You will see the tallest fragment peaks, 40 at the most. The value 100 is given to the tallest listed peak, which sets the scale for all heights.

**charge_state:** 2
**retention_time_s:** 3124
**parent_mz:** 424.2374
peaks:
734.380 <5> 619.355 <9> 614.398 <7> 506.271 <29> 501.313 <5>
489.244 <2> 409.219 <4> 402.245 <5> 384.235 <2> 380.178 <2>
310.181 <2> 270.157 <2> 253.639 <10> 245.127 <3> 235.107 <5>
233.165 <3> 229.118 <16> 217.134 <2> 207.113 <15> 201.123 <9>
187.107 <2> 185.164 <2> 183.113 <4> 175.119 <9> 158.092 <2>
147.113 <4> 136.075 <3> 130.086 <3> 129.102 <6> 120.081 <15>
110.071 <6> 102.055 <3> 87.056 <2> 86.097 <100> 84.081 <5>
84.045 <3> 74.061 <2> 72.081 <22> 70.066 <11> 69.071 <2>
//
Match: IDLPFSR
Confidence: 99%
Molecular formula: C39H62N10O11
Monoisotopic mass: 846.4600 Da
Precursor mass error: +0.3 ppm
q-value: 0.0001
Residues whose order the peaks leave open: F5-S6
Annotated peaks:
86.10 L/I immonium
506.27 y_4+
229.12 b_2+
207.11 int. FS-CO
120.08 F immonium
70.07 P immonium
253.64 y_4++
619.36 y_5+
175.12 y_1+
201.12 a_2+
734.38 y_6+
235.11 int. FS
409.22 y_3+
245.13 y_2-NH3+
489.24 y_4-NH3+
310.18 y_5++
158.09 y_1-NH3+

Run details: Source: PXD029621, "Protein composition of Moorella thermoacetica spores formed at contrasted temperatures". Taxon: Moorella thermoacetica ATCC 39073. Sample conditions: strain: ATCC 39073; material: spores; treatment: sporulation at 55 °C; medium: meat liver agar; extract: total spore protein extract. enzyme=trypsin. Instrument: Exactive Plus (fragmentation by HCD).